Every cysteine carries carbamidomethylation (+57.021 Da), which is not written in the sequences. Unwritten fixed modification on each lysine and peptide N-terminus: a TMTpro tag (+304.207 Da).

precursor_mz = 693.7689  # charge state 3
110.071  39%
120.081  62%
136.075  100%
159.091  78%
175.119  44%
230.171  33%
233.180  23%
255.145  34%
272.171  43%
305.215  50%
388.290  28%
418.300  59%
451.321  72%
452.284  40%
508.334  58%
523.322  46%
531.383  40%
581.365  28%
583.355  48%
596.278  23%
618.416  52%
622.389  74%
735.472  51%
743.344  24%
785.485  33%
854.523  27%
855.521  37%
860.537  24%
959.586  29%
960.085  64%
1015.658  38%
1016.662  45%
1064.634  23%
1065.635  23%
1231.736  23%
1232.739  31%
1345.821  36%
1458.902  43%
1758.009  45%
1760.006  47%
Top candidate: FAVLLTDKPTIPR
P(correct): 0.99
Could also be: nothing close
Molecular formula: C85[13C]14H165N19[15N]4O24
Calculated mass: 2078.2749 Da
Explained intensity: 43%
Protein's organism: Homo sapiens
Ions assigned:
- 120.08: immonium F
- 175.12: y1
- 255.15: y2-NH3
- 272.17: y2
- 305.22: whole tag
- 452.28: b1
- 508.33: y6^2
- 523.32: b2
- 583.36: y5
- 622.39: b3
- 735.47: b4
- 1015.66: y6
- 1016.66: y6 iso1
- 1064.63: b7
- 1065.64: b7 iso1
- 1231.74: y8
- 1232.74: y8 iso1

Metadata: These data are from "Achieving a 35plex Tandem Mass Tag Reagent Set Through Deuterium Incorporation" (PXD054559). Species sampled: Homo sapiens. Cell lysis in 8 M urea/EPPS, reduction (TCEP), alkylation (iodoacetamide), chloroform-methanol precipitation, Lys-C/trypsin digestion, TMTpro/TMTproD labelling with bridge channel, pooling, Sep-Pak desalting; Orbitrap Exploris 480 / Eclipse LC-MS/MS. Recorded for this sample: material: cells. Digest: trypsin. The peptide ions were fragmented by HCD.